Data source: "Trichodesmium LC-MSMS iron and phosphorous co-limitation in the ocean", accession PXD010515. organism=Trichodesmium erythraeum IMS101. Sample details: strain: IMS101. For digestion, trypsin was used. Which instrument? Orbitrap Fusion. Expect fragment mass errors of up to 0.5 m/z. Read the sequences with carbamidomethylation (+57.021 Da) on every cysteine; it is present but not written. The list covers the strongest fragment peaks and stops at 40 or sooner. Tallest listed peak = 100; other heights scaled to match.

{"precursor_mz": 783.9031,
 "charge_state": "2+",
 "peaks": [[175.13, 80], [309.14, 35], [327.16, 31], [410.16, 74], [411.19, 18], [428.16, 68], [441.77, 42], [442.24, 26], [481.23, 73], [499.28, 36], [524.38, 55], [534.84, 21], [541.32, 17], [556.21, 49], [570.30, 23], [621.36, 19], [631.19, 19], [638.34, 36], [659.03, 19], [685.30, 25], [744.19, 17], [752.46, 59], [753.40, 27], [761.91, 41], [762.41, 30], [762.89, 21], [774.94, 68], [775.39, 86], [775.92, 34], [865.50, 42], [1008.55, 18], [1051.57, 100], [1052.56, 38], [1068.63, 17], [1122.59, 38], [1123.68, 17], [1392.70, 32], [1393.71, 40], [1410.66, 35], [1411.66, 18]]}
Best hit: (pyro)-QSQTAGELNNPIRR (prob. 0.99)
PTMs: cyclisation to pyroglutamate on the N-terminus; Formula: C64H107N23O23; Mass error: +0.4 ppm; Matched intensity: 59%; Cleavages seen: 7 of 13; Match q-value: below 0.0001; Source protein: Ferredoxin--NADP reductase (Tery_3658, Q10YF4); Organism: Trichodesmium erythraeum; Neutral mass: 1565.792 Da
Peaks accounted for:
| m/z | ion |
|---|---|
| 175.13 | y1 |
| 309.14 | b3-H2O |
| 327.16 | b3 |
| 410.16 | b4-H2O |
| 428.16 | b4 |
| 441.77 | y7 2+ |
| 481.23 | b5-H2O |
| 499.28 | b5 |
| 524.38 | y4-NH3 |
| 534.84 | y9 2+ |
| 541.32 | y4 |
| 556.21 | b6 |
| 570.30 | y10 2+ |
| 638.34 | y5-NH3 |
| 685.30 | b7 |
| 752.46 | y6-NH3 |
| 753.40 | y6-NH3 isotope |
| 775.39 | prec-H2O 2+ |
| 1008.55 | b10-H2O |
| 1068.63 | y9 |
| 1392.70 | b13 |